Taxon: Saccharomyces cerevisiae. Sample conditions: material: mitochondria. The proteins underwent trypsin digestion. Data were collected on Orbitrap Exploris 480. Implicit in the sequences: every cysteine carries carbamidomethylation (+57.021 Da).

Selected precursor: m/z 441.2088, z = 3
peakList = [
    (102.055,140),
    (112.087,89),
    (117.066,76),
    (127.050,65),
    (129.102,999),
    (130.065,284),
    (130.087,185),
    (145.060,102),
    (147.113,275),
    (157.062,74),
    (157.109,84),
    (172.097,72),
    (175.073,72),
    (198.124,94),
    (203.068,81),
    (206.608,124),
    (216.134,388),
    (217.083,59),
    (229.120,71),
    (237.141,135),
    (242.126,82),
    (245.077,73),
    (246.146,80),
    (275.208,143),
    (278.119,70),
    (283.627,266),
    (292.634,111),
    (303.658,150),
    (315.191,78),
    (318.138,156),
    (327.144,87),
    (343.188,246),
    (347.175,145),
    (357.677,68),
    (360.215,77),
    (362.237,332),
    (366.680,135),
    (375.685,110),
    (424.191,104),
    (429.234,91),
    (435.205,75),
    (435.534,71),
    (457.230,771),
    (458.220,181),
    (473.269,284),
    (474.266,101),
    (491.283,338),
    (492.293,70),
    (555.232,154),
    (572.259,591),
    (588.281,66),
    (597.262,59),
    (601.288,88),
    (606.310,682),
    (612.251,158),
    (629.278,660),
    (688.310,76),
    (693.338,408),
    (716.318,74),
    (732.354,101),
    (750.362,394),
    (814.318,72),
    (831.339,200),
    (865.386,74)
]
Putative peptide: RWNN(deam)GSDESKK
Posterior probability: 98%
Other contenders: n/a
Precursor error: -1.0 ppm
Protein: ATP synthase subunit alpha, mitochondrial (ATP1, P07251)
Residues: 225-235
Protein's organism: Saccharomyces cerevisiae
Measured neutral mass: 1320.605 Da
Labelled peaks: 147.113: y1, 275.208: y2, 362.237: y3, 491.283: y4, 246.146: y4++, 606.310: y5, 303.658: y5++, 693.338: y6, 347.175: y6++, 750.362: y7, 375.685: y7++, 865.386: y8, 343.188: b2, 172.097: b2++, 457.230: b3, 229.120: b3++, 572.259: b4, 629.278: b5, 716.318: b6, 831.339: b7, 129.102: y1-H2O, 130.087: y1-NH3, 473.269: y4-H2O, 237.141: y4-H2O++, 732.354: y7-H2O, 366.680: y7-H2O++, 424.191: y8-H2O++, 555.232: b4-NH3, 278.119: b4-NH3++, 612.251: b5-NH3, 814.318: b7-NH3, 315.191: a2, 429.234: a3, 601.288: a5, 435.205: prec-H2O+++, 435.534: prec-NH3+++, 117.066: internal GS-CO, 127.050: internal GS-H2O, 145.060: internal GS, 175.073: internal SD-CO, 198.124: internal SK-H2O, 203.068: internal SD, 216.134: internal SK, 217.083: internal ES, 245.077: internal DE, 102.055: imm. E, 112.087: imm. R-NH3